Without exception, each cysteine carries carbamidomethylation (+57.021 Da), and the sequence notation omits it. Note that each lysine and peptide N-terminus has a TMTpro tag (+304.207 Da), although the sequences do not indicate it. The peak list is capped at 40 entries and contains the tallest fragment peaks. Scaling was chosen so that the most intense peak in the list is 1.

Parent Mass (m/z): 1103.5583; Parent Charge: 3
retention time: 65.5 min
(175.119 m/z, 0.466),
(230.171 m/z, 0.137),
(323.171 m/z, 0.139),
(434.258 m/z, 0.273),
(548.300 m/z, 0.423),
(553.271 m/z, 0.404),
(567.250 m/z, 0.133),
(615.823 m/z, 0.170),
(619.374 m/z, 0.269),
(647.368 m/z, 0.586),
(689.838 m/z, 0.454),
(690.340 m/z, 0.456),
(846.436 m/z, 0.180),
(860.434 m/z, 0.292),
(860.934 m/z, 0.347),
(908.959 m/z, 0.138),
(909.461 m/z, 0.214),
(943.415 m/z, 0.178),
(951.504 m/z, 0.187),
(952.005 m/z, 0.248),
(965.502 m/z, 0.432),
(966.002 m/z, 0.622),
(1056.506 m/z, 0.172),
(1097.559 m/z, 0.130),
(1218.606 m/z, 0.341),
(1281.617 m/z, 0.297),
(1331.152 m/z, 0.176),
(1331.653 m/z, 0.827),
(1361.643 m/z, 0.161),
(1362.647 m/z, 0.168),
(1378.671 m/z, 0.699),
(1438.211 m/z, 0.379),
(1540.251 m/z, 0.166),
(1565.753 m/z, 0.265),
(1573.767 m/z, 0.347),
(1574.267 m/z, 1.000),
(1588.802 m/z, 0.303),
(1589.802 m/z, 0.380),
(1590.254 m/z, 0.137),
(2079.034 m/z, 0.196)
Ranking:
  ENVPENSRPATGYPLPPQIFNESQYR picked at isotope +1	very likely, 85%
Molecular formula: C141[13C]7H224N38[15N]2O46
Protein: Adapter SH3BGRL (SH3BGRL, O75368)
Precursor neutral mass: 3307.653 Da (M+1 peak)
Residues the ladder does not order: P4-R8, P9-Y13, P17-Q18, I19-E22, S23-Y25
Annotated peaks: {"y1": 175.119, "internal PPQ": 323.171, "b1": 434.258, "b2": 548.300, "y4": 553.271, "b8²⁺": 615.823, "a3": 619.374, "b3": 647.368, "y11²⁺": 689.838, "y11²⁺ isotope": 690.340, "b13²⁺": 860.434, "b13²⁺ isotope": 860.934, "b14²⁺": 908.959, "b14²⁺ isotope": 909.461, "b15²⁺": 965.502, "b15²⁺ isotope": 966.002, "y8": 1056.506, "prec-NH3³⁺": 1097.559, "y10": 1281.617, "y23²⁺": 1331.152, "y23²⁺ isotope": 1331.653, "y11-NH3": 1361.643, "y11-NH3 isotope": 1362.647, "y11": 1378.671, "y13": 1588.802, "y13 isotope": 1589.802}

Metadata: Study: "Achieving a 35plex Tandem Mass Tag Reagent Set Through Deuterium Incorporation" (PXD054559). The sample analysed here came from Homo sapiens. Sample conditions: material: cells. Cleaved with trypsin. Acquired with HCD fragmentation.